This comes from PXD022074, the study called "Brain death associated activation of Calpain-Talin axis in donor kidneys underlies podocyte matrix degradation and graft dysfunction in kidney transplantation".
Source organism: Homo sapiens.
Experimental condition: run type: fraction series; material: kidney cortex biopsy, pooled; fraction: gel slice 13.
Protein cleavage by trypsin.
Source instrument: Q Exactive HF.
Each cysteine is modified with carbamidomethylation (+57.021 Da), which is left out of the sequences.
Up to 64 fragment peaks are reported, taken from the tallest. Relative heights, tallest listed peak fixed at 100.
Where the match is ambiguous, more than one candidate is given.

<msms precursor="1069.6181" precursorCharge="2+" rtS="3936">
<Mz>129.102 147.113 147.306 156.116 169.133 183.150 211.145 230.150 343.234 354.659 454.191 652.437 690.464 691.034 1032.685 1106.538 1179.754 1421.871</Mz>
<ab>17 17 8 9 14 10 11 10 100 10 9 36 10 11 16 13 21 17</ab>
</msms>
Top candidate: TKVMQEEIFGPILPIVPVK - 90%
Mods: none; Molecular formula: C101H168N22O26S; Calculated monoisotopic mass: 2137.2221 Da; Mass error: -0.2 ppm; Intensity explained: 79%; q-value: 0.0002; Precursor neutral mass: 2137.222 Da; Order not fixed by the main ion series: T1-K2, V3-E6, E7-I8, G10-L13, P14-V16, P17-V18
Labelled peaks:
129.102  y1-H2O
147.113  y1
183.150  PI-CO internal
211.145  PI internal
230.150  b2
343.234  y3
652.437  y6
1032.685  y10
1106.538  b9
1179.754  y11
1421.871  y13